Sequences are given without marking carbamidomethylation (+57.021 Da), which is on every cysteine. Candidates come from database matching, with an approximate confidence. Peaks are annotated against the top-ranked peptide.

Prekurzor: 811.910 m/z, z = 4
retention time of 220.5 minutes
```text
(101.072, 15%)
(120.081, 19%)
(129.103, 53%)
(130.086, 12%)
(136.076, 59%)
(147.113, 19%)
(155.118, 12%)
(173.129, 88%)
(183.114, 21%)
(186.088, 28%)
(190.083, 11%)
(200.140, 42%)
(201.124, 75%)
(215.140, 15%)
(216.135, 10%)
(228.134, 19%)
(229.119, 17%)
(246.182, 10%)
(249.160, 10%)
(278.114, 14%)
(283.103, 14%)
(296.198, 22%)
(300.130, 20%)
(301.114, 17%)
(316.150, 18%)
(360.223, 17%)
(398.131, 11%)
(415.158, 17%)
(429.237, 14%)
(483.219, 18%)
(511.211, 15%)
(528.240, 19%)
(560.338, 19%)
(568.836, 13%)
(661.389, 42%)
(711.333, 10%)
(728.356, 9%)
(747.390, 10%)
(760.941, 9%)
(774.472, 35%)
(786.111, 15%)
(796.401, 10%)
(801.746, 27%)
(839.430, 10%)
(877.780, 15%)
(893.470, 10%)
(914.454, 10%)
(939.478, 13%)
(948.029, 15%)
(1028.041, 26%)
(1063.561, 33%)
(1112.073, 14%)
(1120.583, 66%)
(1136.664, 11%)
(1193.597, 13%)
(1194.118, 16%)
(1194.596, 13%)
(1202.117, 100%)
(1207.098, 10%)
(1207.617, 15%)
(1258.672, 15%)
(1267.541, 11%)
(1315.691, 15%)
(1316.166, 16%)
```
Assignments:
ion	m/z
y1 +K	147.113
y2 +V	246.182
y3 +N	360.223
y5 +SL	560.338
y6 +T	661.389
y7 +L	774.472
y10 +FSK	1136.664
y10(2+)	568.836
y13(2+) +RID	760.941
y16(2+) +CTL	948.029
y17(2+) +C	1028.041
y18(2+) +A	1063.561
y19(2+) +N	1120.583
y19(3+)	747.390
y20(2+) +Y	1202.117
y20(3+)	801.746
y21(2+) +I	1258.672
y21(3+)	839.430
y22(2+) +N	1315.691
b2 +LS	201.124
b4 +LD	429.237
b7 +GQN	728.356
y1-H2O	129.103
y1-NH3	130.086
y19-NH3(2+)	1112.073
y20-NH3(2+)	1193.597
b2-H2O	183.114
b3-H2O	296.198
b7-NH3	711.333
a2	173.129
int. GQ	186.088
int. NI-CO	200.140
int. TL	215.140
int. SK	216.135
int. NI	228.134
int. LD	229.119
int. YN	278.114
int. GQN	300.130
int. DGQ	301.114
int. SLD	316.150
int. DGQN	415.158
immonium Q	101.072
immonium F	120.081
immonium Y	136.076
Proposed peptide: LSLDGQNIYNACCTLRIDFSKLTSLNVK with an M+1 precursor
Probability correct: 0.65
Alternative assignments: LSLDGQN(+0.98)IYNACCTLRIDFSKLTSLNVK (0.20)
Organism: Homo sapiens
Observed mass: 3243.611 Da (M+1 peak)

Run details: The sample analysed here came from Homo sapiens. The sample: material: peripheral blood mononuclear cells; treatment: inflammatory stimulation plus dexamethasone; extract: nuclear proteins; method: Q Exactive LC-MS/MS. The digest was prepared with trypsin. Fragmentation type: HCD.